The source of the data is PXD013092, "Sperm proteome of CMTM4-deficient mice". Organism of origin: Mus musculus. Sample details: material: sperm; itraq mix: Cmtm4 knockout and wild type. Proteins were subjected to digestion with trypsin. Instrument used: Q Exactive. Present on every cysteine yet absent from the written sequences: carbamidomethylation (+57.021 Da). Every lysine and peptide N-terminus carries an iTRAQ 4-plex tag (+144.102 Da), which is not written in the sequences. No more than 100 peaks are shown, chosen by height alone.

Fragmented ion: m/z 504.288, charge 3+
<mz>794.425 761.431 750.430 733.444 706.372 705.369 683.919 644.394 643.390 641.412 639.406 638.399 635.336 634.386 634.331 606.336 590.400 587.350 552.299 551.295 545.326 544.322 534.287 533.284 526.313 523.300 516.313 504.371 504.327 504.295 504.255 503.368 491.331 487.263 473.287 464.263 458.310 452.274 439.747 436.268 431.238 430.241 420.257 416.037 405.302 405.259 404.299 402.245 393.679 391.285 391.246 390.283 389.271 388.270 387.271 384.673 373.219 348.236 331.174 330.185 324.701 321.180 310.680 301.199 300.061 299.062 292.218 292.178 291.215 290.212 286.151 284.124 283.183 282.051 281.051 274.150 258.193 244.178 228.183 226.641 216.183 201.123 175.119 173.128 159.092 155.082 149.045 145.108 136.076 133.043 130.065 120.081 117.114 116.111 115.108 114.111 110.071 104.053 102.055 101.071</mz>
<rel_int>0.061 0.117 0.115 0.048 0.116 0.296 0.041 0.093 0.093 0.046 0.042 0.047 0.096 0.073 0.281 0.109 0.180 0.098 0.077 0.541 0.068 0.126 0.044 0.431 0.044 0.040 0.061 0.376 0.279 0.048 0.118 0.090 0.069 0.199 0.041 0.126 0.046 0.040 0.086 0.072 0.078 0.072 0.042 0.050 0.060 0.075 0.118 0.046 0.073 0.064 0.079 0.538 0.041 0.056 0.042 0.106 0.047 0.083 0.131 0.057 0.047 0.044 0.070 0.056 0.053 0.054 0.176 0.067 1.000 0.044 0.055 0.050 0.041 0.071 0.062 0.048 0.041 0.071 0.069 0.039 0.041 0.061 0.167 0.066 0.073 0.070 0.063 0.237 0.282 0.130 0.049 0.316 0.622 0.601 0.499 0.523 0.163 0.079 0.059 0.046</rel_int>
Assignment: VGYSPLCSLVK, 99%
Modifications: only the fixed ones; Molecular formula: C63[13C]6H115N15[15N]2O18S; Monoisotopic mass: 1509.8469 Da; Matched intensity: 50%; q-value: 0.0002; Protein's organism: Mus musculus; Neutral mass: 1509.842 Da; Stretches of unproven order: P5-L6, S8-L9
Matched peaks: 291.215 y1 | 117.114 reporter | 116.111 reporter | 551.295 b4 | 390.283 y2 | 114.111 reporter | 115.108 reporter | 533.284 b4-H2O | 136.076 Y immonium | 145.108 tag ion | 590.400 y4 | 292.218 y1 isotope | 133.043 C(cam) immonium | 464.263 b3 | 761.431 b6 | 750.430 y5 | 552.299 b4 isotope | 436.268 a3 | 244.178 b1 | 391.285 y2 isotope | 301.199 b2 | 534.287 b4-H2O isotope | 216.183 a1 | 523.300 a4